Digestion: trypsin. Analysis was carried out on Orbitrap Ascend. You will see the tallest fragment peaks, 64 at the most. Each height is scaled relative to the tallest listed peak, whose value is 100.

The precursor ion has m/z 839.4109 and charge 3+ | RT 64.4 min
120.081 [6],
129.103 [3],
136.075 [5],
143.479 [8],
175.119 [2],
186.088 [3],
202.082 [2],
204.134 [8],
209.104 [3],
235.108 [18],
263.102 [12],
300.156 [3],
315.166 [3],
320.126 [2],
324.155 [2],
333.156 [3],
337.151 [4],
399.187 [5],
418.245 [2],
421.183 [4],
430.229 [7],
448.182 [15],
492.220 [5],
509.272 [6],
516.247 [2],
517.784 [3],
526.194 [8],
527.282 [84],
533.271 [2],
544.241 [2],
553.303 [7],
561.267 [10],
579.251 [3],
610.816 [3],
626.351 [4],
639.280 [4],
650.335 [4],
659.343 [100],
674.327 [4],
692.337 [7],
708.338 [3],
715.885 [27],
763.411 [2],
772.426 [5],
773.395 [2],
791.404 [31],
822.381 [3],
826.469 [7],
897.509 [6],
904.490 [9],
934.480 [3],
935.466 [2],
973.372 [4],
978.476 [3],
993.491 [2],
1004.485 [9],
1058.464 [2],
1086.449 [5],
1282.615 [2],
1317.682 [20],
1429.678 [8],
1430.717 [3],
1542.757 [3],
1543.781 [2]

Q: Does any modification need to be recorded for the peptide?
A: Yes. Present: trioxidation on C8.

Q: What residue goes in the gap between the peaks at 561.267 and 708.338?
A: The interval measures 147.071 and matches phenylalanine (F), residue mass 147.068.

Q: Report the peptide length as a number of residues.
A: It contains 23 residues.

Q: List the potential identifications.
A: DFGQIFNC[Trioxidation]LLPDAHASLVPPEGK
Assignment confidence: 90%

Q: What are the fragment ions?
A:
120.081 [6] imm F,
129.103 [3] y1-H2O,
136.075 [5] n/a,
143.479 [8] n/a,
175.119 [2] n/a,
186.088 [3] int(GQ),
202.082 [2] n/a,
204.134 [8] y2,
209.104 [3] int(AH),
235.108 [18] a2,
263.102 [12] b2,
300.156 [3] n/a,
315.166 [3] y3-H2O,
320.126 [2] b3,
324.155 [2] int(PPE),
333.156 [3] int(FGQ),
337.151 [4] n/a,
399.187 [5] n/a,
418.245 [2] n/a,
421.183 [4] int(PDAH),
430.229 [7] y4,
448.182 [15] b4,
492.220 [5] int(PDAHA),
509.272 [6] y5-H2O,
516.247 [2] n/a,
517.784 [3] y10++,
526.194 [8] int(IFNC[Trioxidation]),
527.282 [84] y5,
533.271 [2] a5,
544.241 [2] b5-NH3,
553.303 [7] y11++,
561.267 [10] b5,
579.251 [3] int(PDAHAS),
610.816 [3] y12++,
626.351 [4] y6,
639.280 [4] n/a,
650.335 [4] y13-H2O++,
659.343 [100] y13++,
674.327 [4] n/a,
692.337 [7] n/a,
708.338 [3] b6,
715.885 [27] y14++,
763.411 [2] n/a,
772.426 [5] y15++,
773.395 [2] n/a,
791.404 [31] n/a,
822.381 [3] b7,
826.469 [7] y8,
897.509 [6] y9,
904.490 [9] n/a,
934.480 [3] n/a,
935.466 [2] n/a,
973.372 [4] b8,
978.476 [3] y18++,
993.491 [2] n/a,
1004.485 [9] n/a,
1058.464 [2] a9,
1086.449 [5] b9,
1282.615 [2] n/a,
1317.682 [20] y13,
1429.678 [8] n/a,
1430.717 [3] n/a,
1542.757 [3] n/a,
1543.781 [2] n/a

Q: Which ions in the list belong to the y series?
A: y2, y4, y5, y6, y8, y9, y10, y11, y12, y13, y14, y15 and y18.

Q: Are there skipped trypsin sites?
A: No.

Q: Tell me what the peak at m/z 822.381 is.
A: Assignment for m/z 822.381: b7, i.e. the first 7 residues (DFGQIFN), charge 1+.

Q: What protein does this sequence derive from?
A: Mitotic chromosome and X-chromosome-associated protein mix-1 (mix-1, Q09591), residues 1055 to 1077.